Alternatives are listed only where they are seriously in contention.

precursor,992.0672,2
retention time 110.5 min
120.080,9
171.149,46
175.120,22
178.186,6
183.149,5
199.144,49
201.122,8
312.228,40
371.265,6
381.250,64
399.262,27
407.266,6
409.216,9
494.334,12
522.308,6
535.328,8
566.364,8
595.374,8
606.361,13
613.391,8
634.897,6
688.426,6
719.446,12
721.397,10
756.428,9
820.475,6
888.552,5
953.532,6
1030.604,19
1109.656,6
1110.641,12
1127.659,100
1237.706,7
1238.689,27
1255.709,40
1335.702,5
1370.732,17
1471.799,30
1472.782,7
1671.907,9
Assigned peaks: y1 +R = 175.120, y3 +FS = 409.216, y4 +I = 522.308, y6 +QA = 721.397, y7 +V = 820.475, y9 +PL = 1030.604, y10 +P = 1127.659, y11 +Q = 1255.709, y12 +D = 1370.732, y13 +T = 1471.799, y15 +SI = 1671.907, b2 +[Dimethyl]-GI = 199.144, b3 +L = 312.228, b4 +S = 399.262, b6 +IT = 613.391, b9 +DQP = 953.532, y10-H2O = 1109.656, y10-NH3 = 1110.641, y11-H2O = 1237.706, y11-NH3 = 1238.689, b4-H2O = 381.250, b5-H2O = 494.334, b6-H2O = 595.374, a2 = 171.149, a4 = 371.265, internal LS = 201.122, internal PPLV = 407.266, internal PPLVQ = 535.328, internal PPLVQA = 606.361, imm. F = 120.080
ID: [Dimethyl]-GILSITDQPPLVQAIFSR (highly likely)
Modifications: dimethylation on the N-terminus
Calculated monoisotopic mass: 1982.1201 Da
Error: -0.1 ppm
Share of listed intensity explained: 90%
Backbone bonds with an ion: 13 of 17
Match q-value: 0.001
Protein: Serine/threonine-protein phosphatase 6 regulatory ankyrin repeat subunit C (Ankrd52, Q8BTI7)
Observed mass: 1982.120 Da
Order not fixed by the main ion series: G1-I2, P10-L11, Q13-A14, F16-S17

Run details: Sample organism: Mus musculus. Recorded for this sample: strain: C57BL/6; material: primary cortical neurons (embryonic, 7 days in vitro); medium: neurobasal medium with B27; extract: N-terminal peptide enrichment (TAILS); fraction: fraction 2. Enzyme: trypsin. The measurements used LTQ Orbitrap as the mass spectrometer and HCD for fragmentation.